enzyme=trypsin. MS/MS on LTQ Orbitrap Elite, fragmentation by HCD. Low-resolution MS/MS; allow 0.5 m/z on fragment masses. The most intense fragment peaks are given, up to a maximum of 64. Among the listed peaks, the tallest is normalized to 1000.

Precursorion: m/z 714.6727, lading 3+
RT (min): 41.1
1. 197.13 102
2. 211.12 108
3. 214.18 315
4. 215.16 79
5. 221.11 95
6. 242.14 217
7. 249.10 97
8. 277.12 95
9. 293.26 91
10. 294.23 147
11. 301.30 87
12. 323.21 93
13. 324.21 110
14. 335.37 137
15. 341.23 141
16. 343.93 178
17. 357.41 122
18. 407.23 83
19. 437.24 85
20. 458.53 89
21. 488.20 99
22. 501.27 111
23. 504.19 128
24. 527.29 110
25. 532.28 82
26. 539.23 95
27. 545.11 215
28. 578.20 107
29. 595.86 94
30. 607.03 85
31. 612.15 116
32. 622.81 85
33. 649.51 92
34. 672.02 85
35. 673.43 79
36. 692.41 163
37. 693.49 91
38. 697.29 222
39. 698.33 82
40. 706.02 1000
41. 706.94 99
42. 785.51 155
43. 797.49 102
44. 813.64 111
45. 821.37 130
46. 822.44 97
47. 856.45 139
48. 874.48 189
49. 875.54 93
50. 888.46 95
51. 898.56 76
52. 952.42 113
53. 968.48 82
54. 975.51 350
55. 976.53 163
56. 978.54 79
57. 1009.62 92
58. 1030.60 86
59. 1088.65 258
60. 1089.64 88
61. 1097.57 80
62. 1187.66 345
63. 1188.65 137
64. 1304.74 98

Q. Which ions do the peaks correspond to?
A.
294.23  y2 +M(ox)K
407.23  y3 +I
578.20  y5 +GN
692.41  y6 +N
821.37  y7 +E
968.48  y8 +M(ox)
1097.57  y9 +E
622.81  y10++ +F
673.43  y11++ +T
488.20  b4
293.26  b5++ +P
797.49  b7 +IV
898.56  b8 +T
277.12  y2-NH3
693.49  y6 isotope

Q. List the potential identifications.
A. MNKNPIVTFEM(ox)ENGNIM(ox)K [0.99]